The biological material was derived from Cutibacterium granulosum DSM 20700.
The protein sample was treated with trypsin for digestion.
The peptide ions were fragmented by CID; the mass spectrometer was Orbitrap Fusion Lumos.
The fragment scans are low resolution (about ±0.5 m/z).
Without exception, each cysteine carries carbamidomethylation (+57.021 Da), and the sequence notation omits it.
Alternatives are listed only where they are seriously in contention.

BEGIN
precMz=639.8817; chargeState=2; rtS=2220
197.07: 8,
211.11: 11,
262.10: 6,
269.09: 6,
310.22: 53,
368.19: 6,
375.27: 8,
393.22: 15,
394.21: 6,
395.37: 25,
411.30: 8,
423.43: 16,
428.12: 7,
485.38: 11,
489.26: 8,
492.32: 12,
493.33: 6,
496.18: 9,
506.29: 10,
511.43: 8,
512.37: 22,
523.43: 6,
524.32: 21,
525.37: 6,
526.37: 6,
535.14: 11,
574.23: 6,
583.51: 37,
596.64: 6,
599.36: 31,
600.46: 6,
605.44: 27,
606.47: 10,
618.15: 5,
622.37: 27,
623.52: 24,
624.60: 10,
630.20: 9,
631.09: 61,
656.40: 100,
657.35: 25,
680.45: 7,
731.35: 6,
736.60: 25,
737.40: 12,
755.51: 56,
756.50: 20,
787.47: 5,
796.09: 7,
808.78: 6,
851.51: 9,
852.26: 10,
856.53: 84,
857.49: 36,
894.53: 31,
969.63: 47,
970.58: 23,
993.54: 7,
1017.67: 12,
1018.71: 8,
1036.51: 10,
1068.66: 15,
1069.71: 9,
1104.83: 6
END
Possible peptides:
1. LPVLTVGSHLSR (99%)
Mods: none
Elemental formula: C57H99N17O16
Bond coverage: 11 of 11
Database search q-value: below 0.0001
Organism: Cutibacterium granulosum
Observed mass: 1277.749 Da
Peak labels: 262.10 (y2) | 375.27 (y3) | 512.37 (y4) | 599.36 (y5) | 656.40 (y6) | 755.51 (y7) | 856.53 (y8) | 969.63 (y9) | 485.38 (y9(2+)) | 1068.66 (y10) | 535.14 (y10(2+)) | 583.51 (y11(2+)) | 211.11 (b2) | 310.22 (b3) | 423.43 (b4) | 524.32 (b5) | 680.45 (b7) | 1017.67 (b10) | 1104.83 (b11) | 605.44 (b6-18) | 395.37 (a4) | 631.09 (p-18(2+)) | 525.37 (b5 13C) | 600.46 (y5 13C) | 606.47 (b6-18 13C) | 657.35 (y6 13C) | 756.50 (y7 13C) | 857.49 (y8 13C) | 970.58 (y9 13C) | 1018.71 (b10 13C) | 1069.71 (y10 13C)